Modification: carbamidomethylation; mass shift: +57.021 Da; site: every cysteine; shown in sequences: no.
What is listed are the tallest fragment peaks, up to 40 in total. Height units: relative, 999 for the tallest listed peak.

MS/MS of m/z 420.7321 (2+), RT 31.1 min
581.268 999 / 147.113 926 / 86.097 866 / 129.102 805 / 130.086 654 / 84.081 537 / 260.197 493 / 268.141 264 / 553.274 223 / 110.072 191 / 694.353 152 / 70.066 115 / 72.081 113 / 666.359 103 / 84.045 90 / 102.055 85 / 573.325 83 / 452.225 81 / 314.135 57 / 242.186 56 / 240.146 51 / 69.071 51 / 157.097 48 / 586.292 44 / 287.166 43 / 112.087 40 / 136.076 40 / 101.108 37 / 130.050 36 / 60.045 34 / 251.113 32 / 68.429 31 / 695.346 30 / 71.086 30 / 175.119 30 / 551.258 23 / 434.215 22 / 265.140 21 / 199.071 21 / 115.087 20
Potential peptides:
  (pyro)-QRPSEIK | 99%
PTMs: cyclisation to pyroglutamate on the N-terminus | Theoretical neutral mass: 839.4501 Da | Precursor error: -0.6 ppm | Intensity explained: 90% | From protein: Keratin, type I cytoskeletal 16 (KRT16, P08779) | Residues: 156-162 | Organism: Homo sapiens | Precursor neutral mass: 839.450 Da
Peak annotations:
60.05,S immonium
70.07,P immonium
84.05,a1
84.08,K-NH3 immonium
86.10,L/I immonium
101.11,K immonium
102.06,E immonium
112.09,R-NH3 immonium
129.10,y1-H2O
130.09,y1-NH3
147.11,y1
240.15,a2
242.19,y2-H2O
251.11,b2-NH3
260.20,y2
268.14,b2
287.17,y5++
314.14,int PSE
434.22,b4-H2O
452.23,b4
553.27,a5
573.33,y5
581.27,b5
666.36,a6
694.35,b6

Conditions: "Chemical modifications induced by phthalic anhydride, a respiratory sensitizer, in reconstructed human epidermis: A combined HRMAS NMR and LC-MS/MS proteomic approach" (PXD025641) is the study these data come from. The specimen is from Homo sapiens. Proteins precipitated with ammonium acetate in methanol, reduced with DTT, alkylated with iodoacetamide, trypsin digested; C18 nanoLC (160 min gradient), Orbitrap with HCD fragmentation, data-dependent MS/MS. Sample details: material: reconstructed human epidermis; treatment: phthalic anhydride (13C). Digestion of the proteins employed trypsin. Run on Q Exactive HF.